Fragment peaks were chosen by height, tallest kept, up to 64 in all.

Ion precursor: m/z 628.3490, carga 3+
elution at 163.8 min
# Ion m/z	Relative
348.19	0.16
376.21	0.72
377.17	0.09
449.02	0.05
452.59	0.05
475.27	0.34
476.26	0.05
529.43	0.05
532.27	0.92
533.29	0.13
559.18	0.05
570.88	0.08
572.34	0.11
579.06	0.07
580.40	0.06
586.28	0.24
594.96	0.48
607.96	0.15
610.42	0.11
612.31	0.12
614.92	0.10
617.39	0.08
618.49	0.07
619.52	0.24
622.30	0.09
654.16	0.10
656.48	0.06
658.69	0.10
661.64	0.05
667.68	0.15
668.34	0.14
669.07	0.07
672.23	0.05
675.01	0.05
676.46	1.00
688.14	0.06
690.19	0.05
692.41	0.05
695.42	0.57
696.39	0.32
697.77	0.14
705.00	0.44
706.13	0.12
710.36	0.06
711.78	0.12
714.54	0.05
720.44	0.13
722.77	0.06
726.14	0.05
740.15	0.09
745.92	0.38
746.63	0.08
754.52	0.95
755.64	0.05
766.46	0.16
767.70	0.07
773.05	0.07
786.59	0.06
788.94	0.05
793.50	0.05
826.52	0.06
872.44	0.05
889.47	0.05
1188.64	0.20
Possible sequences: {"FRLDNLLNMAYGVK[TMT6plex]": "firm, 99%"}
Modifications: a TMT 6/10/11-plex tag on K14
Theoretical neutral mass: 1882.0338 Da
Error: -4.6 ppm
Matched intensity: 64%
Backbone bonds with an ion: 6 of 13
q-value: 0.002
Stretches of unproven order: F1-N5, N8-M9, Y11-G12
Matched peaks: 376.21: y1 | 475.27: y2 | 695.42: y4 | 348.19: y4^2 | 766.46: y5 | 619.52: y9^2 | 872.44: b7 | 1188.64: b10 | 594.96: b10^2 | 705.00: b12^2 | 754.52: b13^2 | 532.27: b4 or y3 | 586.28: b10-NH3^2 or b10-H2O^2 | 676.46: b11^2 or y10^2 | 622.30: p-H2O^3 | 377.17: y1+i | 476.26: y2+i | 696.39: y4+i

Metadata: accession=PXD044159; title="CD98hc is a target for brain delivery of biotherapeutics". Material from Homo sapiens was analysed. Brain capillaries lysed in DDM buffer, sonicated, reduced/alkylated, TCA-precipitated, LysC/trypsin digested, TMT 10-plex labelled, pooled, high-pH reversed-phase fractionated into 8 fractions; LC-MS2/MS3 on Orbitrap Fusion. enzyme=trypsin. Spectra from Orbitrap Fusion, fragmentation method CID. Fragment tolerance: 0.5 m/z.